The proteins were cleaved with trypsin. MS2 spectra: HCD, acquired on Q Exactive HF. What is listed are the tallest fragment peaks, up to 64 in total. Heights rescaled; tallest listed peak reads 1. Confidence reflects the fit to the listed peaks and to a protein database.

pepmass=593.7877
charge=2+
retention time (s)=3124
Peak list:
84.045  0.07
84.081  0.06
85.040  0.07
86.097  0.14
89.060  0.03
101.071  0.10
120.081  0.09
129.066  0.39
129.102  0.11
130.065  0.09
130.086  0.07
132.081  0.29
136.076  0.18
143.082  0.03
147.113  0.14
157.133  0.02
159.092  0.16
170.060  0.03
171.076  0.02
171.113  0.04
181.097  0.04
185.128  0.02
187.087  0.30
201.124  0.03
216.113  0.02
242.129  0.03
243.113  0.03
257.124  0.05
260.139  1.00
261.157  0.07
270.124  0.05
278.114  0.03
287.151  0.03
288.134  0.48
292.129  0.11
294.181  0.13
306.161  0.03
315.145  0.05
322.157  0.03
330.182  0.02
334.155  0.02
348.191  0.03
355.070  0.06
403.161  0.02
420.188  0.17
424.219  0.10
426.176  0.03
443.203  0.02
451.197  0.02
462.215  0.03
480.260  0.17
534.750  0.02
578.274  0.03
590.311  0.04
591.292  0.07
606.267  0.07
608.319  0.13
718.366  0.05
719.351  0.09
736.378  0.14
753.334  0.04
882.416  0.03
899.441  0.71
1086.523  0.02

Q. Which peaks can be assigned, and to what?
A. 147.113 (y1), 294.181 (y2), 480.260 (y3), 608.319 (y4), 736.378 (y5), 899.441 (y6), 288.134 (b2), 451.197 (b3), 129.102 (y1-H2O), 130.086 (y1-NH3), 590.311 (y4-H2O), 591.292 (y4-NH3), 719.351 (y5-NH3), 882.416 (y6-NH3), 534.750 (y7-NH3++), 270.124 (b2-H2O), 260.139 (a2), 257.124 (int. QQ), 287.151 (int. QW-CO), 292.129 (int. YQ), 306.161 (int. WF-CO), 315.145 (int. QW), 334.155 (int. WF), 420.188 (int. YQQ), 443.203 (int. QQW), 462.215 (int. QWF), 606.267 (int. WYQQ), 84.045 (Imm-Q-NH3), 84.081 (Imm-K-NH3), 101.071 (Imm-Q), 120.081 (Imm-F), 136.076 (Imm-Y), 159.092 (Imm-W)

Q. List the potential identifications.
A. TWYQQWFK
Certainty: 0.99
Could also be: none

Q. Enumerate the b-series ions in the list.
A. b2 and b3.

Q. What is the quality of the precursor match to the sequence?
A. Computed m/z 593.7876, giving +0.1 ppm error.

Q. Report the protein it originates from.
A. Sll0788 protein (sll0788, Q55943), residues 96 to 103 (shared; other genes: 1).

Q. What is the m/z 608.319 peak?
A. m/z 608.319 corresponds to y4, i.e. the last 4 residues (QWFK), charge 1+.